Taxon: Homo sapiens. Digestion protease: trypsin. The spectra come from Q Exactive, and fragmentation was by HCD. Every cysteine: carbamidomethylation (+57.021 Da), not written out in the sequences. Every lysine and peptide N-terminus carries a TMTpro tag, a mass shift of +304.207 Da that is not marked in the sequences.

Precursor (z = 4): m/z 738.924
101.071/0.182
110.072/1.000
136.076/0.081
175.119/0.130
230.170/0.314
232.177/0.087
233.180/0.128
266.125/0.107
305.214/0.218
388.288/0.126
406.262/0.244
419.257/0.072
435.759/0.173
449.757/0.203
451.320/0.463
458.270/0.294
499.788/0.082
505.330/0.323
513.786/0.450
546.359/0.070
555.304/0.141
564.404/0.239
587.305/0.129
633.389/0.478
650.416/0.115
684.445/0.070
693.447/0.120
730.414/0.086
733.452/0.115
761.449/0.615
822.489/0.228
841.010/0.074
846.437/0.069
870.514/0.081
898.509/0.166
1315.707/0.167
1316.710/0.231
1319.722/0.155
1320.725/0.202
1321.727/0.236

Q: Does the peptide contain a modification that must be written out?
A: Yes. On the peptide: oxidation on M7.

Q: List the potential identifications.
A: TVQQHQM(+15.99)VNQALKEEIK - 99%

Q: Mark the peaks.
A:
immonium Q: 101.071
immonium H: 110.072
int(QH): 266.125
tag ion: 305.214
b1: 406.262
b5++: 449.757
y1: 451.320
b2: 505.330
b6++: 513.786
y2: 564.404
b7++: 587.305
b3: 633.389
y6++: 684.445
y3: 693.447
a4: 733.452
b4: 761.449
y4: 822.489
y9++: 841.010
a5: 870.514
b5: 898.509